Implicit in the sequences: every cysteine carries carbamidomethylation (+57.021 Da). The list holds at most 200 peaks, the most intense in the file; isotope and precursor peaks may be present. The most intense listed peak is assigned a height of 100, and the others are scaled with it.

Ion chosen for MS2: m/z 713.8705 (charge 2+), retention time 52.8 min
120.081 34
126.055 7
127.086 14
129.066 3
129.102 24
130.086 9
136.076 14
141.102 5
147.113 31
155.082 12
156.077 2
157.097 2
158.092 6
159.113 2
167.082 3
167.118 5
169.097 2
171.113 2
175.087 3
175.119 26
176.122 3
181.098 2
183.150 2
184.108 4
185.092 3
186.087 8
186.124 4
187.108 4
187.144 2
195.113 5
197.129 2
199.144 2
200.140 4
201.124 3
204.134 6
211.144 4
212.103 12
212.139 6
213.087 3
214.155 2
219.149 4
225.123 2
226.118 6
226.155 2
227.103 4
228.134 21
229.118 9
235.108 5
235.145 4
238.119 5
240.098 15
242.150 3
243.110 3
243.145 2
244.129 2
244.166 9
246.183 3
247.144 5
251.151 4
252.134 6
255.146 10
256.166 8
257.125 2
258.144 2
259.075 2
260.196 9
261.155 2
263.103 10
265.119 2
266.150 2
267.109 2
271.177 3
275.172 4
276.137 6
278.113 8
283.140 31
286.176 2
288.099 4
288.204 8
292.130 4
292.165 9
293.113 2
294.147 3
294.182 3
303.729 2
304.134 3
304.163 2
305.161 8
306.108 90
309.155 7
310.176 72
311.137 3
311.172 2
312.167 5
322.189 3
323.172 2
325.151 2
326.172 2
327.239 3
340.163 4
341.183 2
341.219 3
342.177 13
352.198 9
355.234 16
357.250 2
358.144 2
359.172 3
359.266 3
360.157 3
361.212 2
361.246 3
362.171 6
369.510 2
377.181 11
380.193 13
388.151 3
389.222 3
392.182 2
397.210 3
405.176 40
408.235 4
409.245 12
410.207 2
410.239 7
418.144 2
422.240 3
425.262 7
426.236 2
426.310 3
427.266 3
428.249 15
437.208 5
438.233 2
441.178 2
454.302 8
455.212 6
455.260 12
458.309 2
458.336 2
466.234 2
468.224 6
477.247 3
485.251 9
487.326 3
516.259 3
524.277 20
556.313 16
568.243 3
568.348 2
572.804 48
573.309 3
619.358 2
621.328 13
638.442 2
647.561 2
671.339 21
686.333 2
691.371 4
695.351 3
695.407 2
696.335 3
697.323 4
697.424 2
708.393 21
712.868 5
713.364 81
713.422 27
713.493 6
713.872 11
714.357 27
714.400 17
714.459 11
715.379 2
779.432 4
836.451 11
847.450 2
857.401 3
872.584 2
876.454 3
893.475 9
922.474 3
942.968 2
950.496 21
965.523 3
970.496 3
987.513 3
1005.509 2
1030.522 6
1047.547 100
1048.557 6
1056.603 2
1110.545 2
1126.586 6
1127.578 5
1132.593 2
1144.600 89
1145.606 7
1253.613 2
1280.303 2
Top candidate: AGGPPPGGGAPWHLR, probability 99%
PTMs: none; Precursor error: -0.1 ppm; Intensity explained: 34%; Neutral mass: 1425.726 Da; Order not fixed by the main ion series: A1-G2, P11-W12
Assigned peaks: y1 = 175.119, y2 = 288.204, y3 = 425.262, y5 = 708.393, y6 = 779.432, y7 = 836.451, y8 = 893.475, y9 = 950.496, y10 = 1047.547, y10²⁺ = 524.277, y11 = 1144.600, y11²⁺ = 572.804, y12²⁺ = 621.328, b2 = 129.066, b3 = 186.087, b4 = 283.140, b5 = 380.193, b6 = 477.247, y2-NH3 = 271.177, y3-NH3 = 408.235, y5-NH3 = 691.371, y8-NH3 = 876.454, y10-NH3 = 1030.522, b7-H2O = 516.259, a3 = 158.092, a4 = 255.146, a5 = 352.198, precursor²⁺ = 713.872, internal GGP = 212.103, internal GAP = 226.118, internal GGGA = 243.110, internal GPP = 252.134, internal PPP = 292.165, internal GGPP = 309.155, internal PGGGA = 340.163, y1 13C = 176.122, y11²⁺ 13C = 573.309, y10 13C = 1048.557, y11 13C = 1145.606

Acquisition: The sample derives from Homo sapiens. The peptides result from digestion with trypsin. Fragmentation | HCD.